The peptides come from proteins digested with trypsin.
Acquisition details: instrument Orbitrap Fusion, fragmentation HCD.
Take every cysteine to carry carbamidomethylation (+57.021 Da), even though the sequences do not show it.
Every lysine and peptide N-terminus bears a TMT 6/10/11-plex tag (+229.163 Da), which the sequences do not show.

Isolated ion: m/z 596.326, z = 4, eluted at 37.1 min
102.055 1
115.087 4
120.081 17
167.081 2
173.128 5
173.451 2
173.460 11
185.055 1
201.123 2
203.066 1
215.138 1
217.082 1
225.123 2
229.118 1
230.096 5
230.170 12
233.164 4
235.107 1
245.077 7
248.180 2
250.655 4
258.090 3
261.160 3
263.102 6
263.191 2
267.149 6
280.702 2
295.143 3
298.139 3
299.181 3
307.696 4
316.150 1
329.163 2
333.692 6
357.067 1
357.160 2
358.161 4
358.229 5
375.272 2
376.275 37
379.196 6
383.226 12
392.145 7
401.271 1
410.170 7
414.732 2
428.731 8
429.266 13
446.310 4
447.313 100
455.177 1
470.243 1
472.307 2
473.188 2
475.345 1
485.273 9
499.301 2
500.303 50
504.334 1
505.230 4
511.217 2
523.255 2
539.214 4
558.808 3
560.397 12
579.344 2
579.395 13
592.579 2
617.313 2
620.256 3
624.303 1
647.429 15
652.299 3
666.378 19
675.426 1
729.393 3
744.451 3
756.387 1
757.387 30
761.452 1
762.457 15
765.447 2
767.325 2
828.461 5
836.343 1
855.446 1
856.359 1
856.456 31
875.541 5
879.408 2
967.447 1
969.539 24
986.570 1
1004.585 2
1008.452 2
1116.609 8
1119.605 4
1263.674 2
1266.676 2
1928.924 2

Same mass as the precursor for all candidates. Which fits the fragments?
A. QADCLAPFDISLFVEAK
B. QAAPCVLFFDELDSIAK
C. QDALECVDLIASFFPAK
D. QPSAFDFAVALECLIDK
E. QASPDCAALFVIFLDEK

B

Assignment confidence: 99%
Peak identities: 447.313 = y(2), 500.303 = b(3), 376.275 = y(1), 856.456 = b(6), 757.387 = b(5), 969.539 = b(7), 120.081 = immonium F, 762.457 = y(5), 647.429 = y(4), 429.266 = b(2), 230.170 = whole tag, 560.397 = y(3), 1116.609 = b(8), 245.077 = int(DE), 392.145 = int(FDE), 410.170 = int(FFD), 263.102 = int(FD), 267.149 = int(FF-CO), 828.461 = a(6), 230.096 = int(PC-CO), 173.128 = int(SI-CO), 875.541 = y(6), 358.229 = b(1), 358.161 = int(DEL), 505.230 = int(FDEL), 539.214 = int(FFDE), 1119.605 = y(8), 233.164 = int(LF-CO), 729.393 = a(5), 295.143 = int(FF), 744.451 = y(5)-H2O, 261.160 = int(LF), 258.090 = int(PC), 298.139 = int(LDS-H2O), 523.255 = int(LFFD), 1004.585 = y(7), 357.160 = int(PCV), 617.313 = int(PCVLF), 1266.676 = y(9), 201.123 = int(SI), 579.344 = b(4)-H2O, 1263.674 = b(9), 280.702 = y(3)²⁺, 472.307 = a(3), 473.188 = int(DELD), 229.118 = int(LD), 470.243 = int(PCVL), 316.150 = int(LDS), 235.107 = int(FD-CO), 203.066 = int(DS), 102.055 = immonium E, 401.271 = a(2), 185.055 = int(DS-H2O), 986.570 = y(7)-H2O, 217.082 = int(DE-CO)